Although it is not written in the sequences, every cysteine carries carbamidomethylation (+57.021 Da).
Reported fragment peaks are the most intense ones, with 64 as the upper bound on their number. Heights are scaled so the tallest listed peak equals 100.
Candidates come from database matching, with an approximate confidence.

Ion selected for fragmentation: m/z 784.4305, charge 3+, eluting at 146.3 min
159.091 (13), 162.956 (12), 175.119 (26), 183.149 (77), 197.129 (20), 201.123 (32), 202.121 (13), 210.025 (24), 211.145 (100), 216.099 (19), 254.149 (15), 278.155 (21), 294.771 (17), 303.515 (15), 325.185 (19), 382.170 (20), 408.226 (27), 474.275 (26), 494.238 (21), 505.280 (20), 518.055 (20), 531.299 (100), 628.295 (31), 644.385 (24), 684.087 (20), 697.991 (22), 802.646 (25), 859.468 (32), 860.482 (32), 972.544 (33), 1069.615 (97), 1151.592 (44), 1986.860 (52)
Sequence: PLMPSQSIDISLPLNTIGPVMK - 90%
PTMs: none | Precursor mass error: +2.4 ppm | Matched intensity: 63% | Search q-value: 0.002 | Precursor neutral mass: 2350.270 Da | Cleavage: one end was not made by the enzyme | Order taken from the database: P1-L2, M3-L12, N15-T16, P19-V20, M21-K22
Marked peaks:
183.149 → a2
197.129 → PV internal
201.123 → SI internal
211.145 → b2
216.099 → SQ internal
254.149 → GPV internal
278.155 → y2
474.275 → y4
531.299 → y5
628.295 → PSQSID internal
644.385 → y6
859.468 → y8
972.544 → y9
1069.615 → y10
1151.592 → b11-H2O

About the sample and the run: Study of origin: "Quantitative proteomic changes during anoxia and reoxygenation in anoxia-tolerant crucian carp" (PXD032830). Sample details: organism: Carassius carassius. Digestion of the proteins employed trypsin. The data come from Q Exactive.